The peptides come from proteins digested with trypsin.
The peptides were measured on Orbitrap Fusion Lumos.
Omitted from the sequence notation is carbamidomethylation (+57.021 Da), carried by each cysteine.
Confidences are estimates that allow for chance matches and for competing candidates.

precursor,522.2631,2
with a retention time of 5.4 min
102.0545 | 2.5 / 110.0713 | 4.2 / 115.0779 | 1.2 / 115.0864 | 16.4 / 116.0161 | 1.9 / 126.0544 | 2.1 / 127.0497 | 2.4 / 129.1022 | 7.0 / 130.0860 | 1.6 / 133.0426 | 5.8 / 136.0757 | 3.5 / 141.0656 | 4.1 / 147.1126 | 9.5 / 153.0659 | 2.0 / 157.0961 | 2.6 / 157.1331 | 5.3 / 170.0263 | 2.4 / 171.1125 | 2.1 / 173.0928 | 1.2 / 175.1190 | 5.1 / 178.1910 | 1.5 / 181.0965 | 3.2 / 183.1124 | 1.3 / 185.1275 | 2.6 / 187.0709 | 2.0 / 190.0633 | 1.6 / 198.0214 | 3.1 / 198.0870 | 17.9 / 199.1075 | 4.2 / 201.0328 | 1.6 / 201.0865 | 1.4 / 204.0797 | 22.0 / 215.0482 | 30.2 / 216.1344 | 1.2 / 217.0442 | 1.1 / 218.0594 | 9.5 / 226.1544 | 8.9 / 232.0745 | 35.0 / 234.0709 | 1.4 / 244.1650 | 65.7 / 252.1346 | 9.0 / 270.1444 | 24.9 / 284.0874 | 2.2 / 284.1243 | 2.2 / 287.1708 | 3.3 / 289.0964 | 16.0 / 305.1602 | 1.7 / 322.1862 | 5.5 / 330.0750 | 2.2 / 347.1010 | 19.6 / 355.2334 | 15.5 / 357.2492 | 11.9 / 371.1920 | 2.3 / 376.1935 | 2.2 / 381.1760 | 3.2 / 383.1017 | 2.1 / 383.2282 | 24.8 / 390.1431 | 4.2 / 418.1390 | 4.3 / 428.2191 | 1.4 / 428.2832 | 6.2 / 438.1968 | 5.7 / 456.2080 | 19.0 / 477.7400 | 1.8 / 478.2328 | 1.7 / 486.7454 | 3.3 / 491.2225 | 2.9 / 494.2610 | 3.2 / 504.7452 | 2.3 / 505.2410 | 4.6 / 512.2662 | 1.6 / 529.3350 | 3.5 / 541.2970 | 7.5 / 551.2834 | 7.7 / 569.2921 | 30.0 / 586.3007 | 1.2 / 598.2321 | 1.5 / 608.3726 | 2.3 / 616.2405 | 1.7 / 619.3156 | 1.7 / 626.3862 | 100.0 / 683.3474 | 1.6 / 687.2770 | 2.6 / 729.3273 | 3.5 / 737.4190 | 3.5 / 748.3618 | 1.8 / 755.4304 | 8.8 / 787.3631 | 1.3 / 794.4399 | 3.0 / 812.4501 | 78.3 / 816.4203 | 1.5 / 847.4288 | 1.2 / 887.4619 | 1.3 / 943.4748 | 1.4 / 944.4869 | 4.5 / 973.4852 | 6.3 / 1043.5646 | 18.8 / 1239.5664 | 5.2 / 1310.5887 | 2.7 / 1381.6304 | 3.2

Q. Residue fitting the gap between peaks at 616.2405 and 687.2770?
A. Gap 71.0365: alanine (A), residue mass 71.0371.

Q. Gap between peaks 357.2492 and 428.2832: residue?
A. The two peaks differ by 71.0340; this matches alanine (A), residue mass 71.0371.

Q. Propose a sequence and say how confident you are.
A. ACGEPTALPK
How sure: secure

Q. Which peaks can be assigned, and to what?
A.
y6 626.3862
y8 812.4501
y2 244.1650
b2 232.0745
int(PTA) 270.1444
int(PTAL) 383.2282
a2 204.0797
int(CGE) 347.1010
b3 289.0964
y3 357.2492
int(CG) 218.0594
y1 147.1126
int(PTA-18) 252.1346
y2-18 226.1544
y7 755.4304
y1-18 129.1022
y4 428.2832
immonium C(cam) 133.0426
int(AL-28) 157.1331
b4 418.1390
a4 390.1431
int(PT) 199.1075
y7-18 737.4190
y5 529.3350
y9^2 486.7454
int(PT-18) 181.0965
y8-18 794.4399
int(AL) 185.1275
b7 687.2770
immonium E 102.0545
y6-18 608.3726
int(GEP) 284.1243
int(PT-28) 171.1125
int(GE) 187.0709
y9-18^2 477.7400
y9-17^2 478.2328
b6 616.2405
y1-17 130.0860
int(CG-28) 190.0633
b6-18 598.2321
int(TA) 173.0928

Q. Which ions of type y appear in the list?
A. y1, y2, y3, y4, y5, y6, y7, y8 and y9.

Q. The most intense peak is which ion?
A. The peak at m/z 626.3862 is the ion y6, which here means the last 6 residues (PTALPK), charge 1+.